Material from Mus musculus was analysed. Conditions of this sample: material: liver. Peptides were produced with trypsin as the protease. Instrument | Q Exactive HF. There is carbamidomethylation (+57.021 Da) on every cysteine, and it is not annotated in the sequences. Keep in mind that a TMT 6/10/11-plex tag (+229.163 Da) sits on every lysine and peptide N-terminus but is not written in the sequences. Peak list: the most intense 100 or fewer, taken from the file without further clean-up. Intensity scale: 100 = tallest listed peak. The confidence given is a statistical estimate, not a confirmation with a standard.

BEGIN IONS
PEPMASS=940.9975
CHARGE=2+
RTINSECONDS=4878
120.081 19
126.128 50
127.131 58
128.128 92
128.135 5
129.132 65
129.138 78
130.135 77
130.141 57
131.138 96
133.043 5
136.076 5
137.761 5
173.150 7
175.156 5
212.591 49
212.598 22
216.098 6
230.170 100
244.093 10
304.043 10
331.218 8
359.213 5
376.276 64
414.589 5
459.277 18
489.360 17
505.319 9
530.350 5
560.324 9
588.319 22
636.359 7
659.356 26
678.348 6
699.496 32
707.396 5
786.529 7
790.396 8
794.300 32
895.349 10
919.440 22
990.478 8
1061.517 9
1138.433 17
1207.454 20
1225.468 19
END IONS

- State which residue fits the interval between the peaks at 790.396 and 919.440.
  Subtraction gives 129.044, which matches the residue mass of glutamate (E) (129.043).

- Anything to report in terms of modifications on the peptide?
  No, there is none to report.

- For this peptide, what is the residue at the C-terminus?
  K = lysine.

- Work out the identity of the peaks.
  376.28 -> y1; 505.32 -> y2; 636.36 -> y3; 707.40 -> y4; 331.22 -> b1; 459.28 -> b2; 588.32 -> b3; 659.36 -> b4; 790.40 -> b5; 919.44 -> b6; 990.48 -> b7; 1061.52 -> b8; 560.32 -> a3; 230.17 -> cleaved tag; 126.13 -> reporter; 127.13 -> reporter; 128.13 -> reporter; 128.14 -> reporter; 129.13 -> reporter; 129.14 -> reporter; 130.14 -> reporter; 130.14 -> reporter; 131.14 -> reporter

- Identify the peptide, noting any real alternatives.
  TQEAMEAALAMEK, 0.99

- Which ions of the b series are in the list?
  b1, b2, b3, b4, b5, b6, b7 and b8.